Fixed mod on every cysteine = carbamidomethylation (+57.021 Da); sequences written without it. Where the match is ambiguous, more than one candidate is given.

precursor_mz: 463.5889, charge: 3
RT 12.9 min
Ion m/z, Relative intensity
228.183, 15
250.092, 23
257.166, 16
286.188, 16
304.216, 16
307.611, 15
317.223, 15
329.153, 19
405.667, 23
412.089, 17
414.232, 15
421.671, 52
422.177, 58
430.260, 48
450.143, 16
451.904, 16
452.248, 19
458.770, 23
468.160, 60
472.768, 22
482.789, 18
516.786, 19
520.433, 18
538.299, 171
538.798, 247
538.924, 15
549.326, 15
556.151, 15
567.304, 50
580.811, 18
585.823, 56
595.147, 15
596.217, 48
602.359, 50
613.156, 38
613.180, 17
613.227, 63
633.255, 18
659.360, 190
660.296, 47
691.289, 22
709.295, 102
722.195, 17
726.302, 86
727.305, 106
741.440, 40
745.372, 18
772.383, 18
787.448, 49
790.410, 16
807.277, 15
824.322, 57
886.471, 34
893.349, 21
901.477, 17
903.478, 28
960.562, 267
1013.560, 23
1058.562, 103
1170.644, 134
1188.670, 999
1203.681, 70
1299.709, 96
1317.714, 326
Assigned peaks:
- y5, 602.36
- y7 2+, 430.26
- y8, 960.56
- y9 2+, 538.30
- y10, 1188.67
- y11, 1317.71
- y11 2+, 659.36
- y2-NH3, 286.19
- y6-NH3, 741.44
- y9-NH3, 1058.56
- y11-H2O, 1299.71
Leading candidate: AELDTTRGELKR (secure)
Formula: C57H101N19O21 | Calculated mass: 1387.7419 Da | Precursor error: +2.1 ppm | Cleavages seen: 6 of 11 | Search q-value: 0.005 | Protein: Kinesin (BruAb1_1029, Q57DA5) | Residues: 1297-1308 | Species: Brucella abortus | Precursor neutral mass: 1387.745 Da

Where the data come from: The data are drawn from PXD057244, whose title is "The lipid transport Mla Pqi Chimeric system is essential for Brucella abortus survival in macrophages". Taxonomy: Brucella abortus. Experimental condition: material: cell lysate; extract: Strep-tag affinity pull-down of MpcA (MagStrep XT beads). Protein digestion was performed with trypsin. Acquired on timsTOF Pro.